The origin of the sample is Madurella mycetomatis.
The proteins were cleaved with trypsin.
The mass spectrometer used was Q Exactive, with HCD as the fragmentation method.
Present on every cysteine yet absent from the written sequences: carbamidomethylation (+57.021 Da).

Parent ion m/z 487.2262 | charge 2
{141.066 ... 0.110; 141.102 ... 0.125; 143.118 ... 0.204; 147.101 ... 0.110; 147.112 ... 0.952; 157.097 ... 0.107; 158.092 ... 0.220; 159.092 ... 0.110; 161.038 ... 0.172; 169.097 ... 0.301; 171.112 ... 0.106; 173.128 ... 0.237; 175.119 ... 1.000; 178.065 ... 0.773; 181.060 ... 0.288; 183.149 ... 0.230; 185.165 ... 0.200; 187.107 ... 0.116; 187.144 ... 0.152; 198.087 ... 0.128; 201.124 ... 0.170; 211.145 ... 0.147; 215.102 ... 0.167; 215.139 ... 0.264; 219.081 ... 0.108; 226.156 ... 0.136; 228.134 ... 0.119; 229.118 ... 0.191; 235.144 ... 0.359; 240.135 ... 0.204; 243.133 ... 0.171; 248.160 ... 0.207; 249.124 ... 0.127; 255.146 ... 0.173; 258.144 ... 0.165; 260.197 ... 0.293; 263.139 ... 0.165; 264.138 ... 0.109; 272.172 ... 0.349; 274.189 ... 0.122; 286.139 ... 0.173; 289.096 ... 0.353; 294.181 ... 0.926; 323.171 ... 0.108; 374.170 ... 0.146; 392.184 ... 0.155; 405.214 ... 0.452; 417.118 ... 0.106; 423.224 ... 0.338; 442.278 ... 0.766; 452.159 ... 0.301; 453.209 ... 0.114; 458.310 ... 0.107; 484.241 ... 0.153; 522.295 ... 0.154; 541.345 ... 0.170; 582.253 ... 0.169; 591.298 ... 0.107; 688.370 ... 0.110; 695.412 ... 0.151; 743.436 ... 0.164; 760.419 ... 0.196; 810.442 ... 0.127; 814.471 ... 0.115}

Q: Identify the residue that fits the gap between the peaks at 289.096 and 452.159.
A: A residue mass of 163.063, that of tyrosine (Y), matches the observed gap of 163.063.

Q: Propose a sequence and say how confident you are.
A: CQYVEFK 98%

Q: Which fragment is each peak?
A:
ion	m/z
y1	147.112
y2	294.181
y3	423.224
y4	522.295
b2	289.096
b3	452.159
y3-H2O	405.214
int. YVE-H2O	374.170
int. YVE	392.184